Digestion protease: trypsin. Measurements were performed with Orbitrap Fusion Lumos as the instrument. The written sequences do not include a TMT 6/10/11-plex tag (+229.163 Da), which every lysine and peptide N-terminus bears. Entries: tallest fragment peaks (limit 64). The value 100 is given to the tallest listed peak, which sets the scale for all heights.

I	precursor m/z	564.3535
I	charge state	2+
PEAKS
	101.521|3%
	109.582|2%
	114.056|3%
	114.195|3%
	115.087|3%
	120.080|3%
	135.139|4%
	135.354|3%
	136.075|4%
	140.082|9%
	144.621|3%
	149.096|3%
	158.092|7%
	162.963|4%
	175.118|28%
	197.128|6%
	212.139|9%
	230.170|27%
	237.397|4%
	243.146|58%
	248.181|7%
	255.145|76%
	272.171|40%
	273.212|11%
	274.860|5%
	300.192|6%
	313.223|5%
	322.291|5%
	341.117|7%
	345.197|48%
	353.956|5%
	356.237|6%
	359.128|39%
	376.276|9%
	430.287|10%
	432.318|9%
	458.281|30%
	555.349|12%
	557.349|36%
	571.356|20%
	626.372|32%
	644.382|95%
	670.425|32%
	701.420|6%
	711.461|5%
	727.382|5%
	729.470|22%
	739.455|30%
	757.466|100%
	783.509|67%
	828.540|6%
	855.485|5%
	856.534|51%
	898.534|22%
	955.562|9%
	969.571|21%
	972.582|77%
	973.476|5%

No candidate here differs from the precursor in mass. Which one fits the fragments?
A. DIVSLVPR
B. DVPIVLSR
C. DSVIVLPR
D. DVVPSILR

The answer is A. Count the b and y ions that match: 11 for A, 3 for B, 6 for C and 3 for D.

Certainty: confident, 99%
Fragment ions: 757.466 [b5], 644.382 [b4], 255.145 [y2-NH3], 783.509 [y7], 856.534 [b6], 345.197 [b1], 272.171 [y2], 557.349 [b3], 626.372 [b4-H2O], 670.425 [y6], 739.455 [b5-H2O], 458.281 [b2], 175.118 [y1], 230.170 [whole tag], 729.470 [a5], 571.356 [y5], 555.349 [p-H2O(2+)], 430.287 [a2], 158.092 [y1-NH3], 197.128 [internal VP], 300.192 [internal IVS], 828.540 [a6]